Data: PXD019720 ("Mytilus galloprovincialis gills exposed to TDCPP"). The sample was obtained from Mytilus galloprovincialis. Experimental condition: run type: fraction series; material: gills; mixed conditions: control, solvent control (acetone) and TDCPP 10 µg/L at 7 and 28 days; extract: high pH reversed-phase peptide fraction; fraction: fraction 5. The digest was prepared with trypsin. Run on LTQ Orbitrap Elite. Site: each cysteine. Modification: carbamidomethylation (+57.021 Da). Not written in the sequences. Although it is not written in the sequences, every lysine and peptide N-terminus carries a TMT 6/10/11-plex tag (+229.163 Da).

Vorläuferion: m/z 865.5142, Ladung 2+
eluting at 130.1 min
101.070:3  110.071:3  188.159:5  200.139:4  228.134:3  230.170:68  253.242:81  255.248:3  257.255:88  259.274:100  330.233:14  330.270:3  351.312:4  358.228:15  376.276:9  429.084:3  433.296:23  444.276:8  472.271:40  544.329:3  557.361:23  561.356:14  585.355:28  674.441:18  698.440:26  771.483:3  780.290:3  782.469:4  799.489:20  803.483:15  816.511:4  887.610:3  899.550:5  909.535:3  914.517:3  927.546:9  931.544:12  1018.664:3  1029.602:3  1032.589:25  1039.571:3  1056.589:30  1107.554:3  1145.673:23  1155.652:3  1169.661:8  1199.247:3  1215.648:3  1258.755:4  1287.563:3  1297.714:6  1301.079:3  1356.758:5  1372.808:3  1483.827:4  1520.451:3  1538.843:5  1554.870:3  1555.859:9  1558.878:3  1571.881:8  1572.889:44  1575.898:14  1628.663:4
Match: QNILTQELQGK (99%)
Elemental formula: C70[13C]8H134N18[15N]2O23 | Calculated monoisotopic mass: 1729.0140 Da | Precursor error: -0.1 ppm | Matched intensity: 52% | Bonds covered: 10 of 10 | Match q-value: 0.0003 | From protein: Mitochondria-eating protein C-terminal domain-containing protein (MGAL_10B048980, A0A8B6BW48) | Species: Mytilus galloprovincialis | Residues whose order the peaks leave open: none
Fragment ions: 376.28 is y_1 | 433.30 is y_2 | 561.36 is y_3 | 674.44 is y_4 | 803.48 is y_5 | 931.54 is y_6 | 1032.59 is y_7 | 1145.67 is y_8 | 1258.76 is y_9 | 1372.81 is y_10 | 358.23 is b_1 | 472.27 is b_2 | 585.36 is b_3 | 698.44 is b_4 | 799.49 is b_5 | 927.55 is b_6 | 1056.59 is b_7 | 1169.66 is b_8 | 544.33 is y_3-17 | 914.52 is y_6-17 | 782.47 is b_5-17 | 909.54 is b_6-18 | 1039.57 is b_7-17 | 330.23 is a_1 | 444.28 is a_2 | 557.36 is a_3 | 899.55 is a_6 | 200.14 is internal-NI-28 | 228.13 is internal-NI | 101.07 is immonium Q | 230.17 is intact tag